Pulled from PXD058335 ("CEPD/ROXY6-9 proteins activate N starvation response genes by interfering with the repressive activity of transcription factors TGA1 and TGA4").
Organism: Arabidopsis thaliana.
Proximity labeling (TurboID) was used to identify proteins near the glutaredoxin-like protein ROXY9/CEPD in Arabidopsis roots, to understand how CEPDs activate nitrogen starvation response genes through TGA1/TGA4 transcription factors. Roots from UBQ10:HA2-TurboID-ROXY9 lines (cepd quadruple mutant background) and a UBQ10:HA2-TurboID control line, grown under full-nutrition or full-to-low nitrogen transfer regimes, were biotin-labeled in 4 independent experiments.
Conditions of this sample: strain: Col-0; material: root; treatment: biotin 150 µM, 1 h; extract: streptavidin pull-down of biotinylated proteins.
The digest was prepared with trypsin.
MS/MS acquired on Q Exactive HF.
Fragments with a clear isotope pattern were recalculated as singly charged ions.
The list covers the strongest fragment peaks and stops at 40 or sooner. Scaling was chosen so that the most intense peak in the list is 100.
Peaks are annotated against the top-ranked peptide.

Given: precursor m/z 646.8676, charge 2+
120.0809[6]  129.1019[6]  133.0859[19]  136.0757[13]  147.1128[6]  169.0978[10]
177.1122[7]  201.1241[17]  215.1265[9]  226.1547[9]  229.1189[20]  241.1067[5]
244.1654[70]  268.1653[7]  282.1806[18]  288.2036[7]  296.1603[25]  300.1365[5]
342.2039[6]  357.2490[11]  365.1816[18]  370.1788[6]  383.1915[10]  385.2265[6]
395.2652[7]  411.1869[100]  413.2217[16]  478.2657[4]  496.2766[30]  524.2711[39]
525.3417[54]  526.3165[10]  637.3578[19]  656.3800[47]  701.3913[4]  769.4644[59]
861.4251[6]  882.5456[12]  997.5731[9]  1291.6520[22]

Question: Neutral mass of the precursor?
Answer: Multiplying (m/z − 1.00728) by 2 gives a neutral mass of 1291.721 Da.

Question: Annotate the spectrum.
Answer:
m/z 411.19: b4
m/z 244.17: y2
m/z 769.46: y7
m/z 525.34: y5
m/z 656.38: y6
m/z 524.27: b5
m/z 496.28: a5
m/z 296.16: b3
m/z 229.12: int(LD)
m/z 637.36: b6
m/z 282.18: int(PAL)
m/z 201.12: int(LD-CO)
m/z 413.22: int(LMPA)
m/z 882.55: y8
m/z 357.25: y3
m/z 383.19: a4
m/z 169.10: int(PA)
m/z 226.15: y2-H2O
m/z 997.57: y9
m/z 268.17: a3
m/z 342.20: int(LDI)
m/z 147.11: y1
m/z 129.10: y1-H2O
m/z 300.14: int(MPA)

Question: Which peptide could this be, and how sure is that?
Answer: {"[Gln->pyro-Glu]-QALDILMPALPK": 0.99}

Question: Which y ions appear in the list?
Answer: y1, y2, y3, y5, y6, y7, y8 and y9.

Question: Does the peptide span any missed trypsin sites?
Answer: None.